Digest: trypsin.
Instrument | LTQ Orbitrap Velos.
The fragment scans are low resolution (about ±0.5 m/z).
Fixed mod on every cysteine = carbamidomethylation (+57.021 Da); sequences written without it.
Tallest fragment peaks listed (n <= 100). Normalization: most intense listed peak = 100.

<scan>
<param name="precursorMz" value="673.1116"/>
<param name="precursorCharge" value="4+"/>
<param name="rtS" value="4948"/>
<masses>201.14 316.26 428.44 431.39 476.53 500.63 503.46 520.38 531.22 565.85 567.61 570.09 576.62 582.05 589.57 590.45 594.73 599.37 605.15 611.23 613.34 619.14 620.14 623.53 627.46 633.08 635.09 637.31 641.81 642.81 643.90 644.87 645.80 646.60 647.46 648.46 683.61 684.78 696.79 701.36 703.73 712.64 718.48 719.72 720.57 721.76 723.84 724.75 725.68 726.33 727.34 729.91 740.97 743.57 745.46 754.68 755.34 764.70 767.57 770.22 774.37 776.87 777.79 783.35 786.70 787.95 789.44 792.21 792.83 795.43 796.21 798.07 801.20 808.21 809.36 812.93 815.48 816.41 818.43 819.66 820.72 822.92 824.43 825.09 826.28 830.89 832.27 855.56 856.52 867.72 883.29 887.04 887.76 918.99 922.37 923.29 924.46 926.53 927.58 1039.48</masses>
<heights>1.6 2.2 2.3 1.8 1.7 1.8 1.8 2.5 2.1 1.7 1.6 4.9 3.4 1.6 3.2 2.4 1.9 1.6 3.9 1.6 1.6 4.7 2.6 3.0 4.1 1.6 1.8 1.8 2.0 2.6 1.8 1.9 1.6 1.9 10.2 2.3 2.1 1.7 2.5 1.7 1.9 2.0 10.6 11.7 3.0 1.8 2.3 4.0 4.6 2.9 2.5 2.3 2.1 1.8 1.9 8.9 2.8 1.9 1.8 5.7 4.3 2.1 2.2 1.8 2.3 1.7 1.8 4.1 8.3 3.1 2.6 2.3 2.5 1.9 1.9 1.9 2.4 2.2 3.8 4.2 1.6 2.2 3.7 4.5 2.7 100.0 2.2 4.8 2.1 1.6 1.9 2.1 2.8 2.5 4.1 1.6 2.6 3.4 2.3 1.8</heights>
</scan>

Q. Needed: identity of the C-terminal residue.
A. Arginine [R].

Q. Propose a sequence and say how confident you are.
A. TVDLSSHLAKVTAEVVLAHAGSGSSPR - high, 99%

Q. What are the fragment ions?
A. 316.26 is b3, 647.46 is y7, 648.46 is y7 isotope, 718.48 is y8, 719.72 is y15²⁺, 754.68 is y23³⁺, 819.66 is y17²⁺, 830.89 is y25³⁺, 855.56 is y9, 856.52 is y9 isotope, 924.46 is b9, 926.53 is y10, 927.58 is y10 isotope

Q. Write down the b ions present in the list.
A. b3 and b9.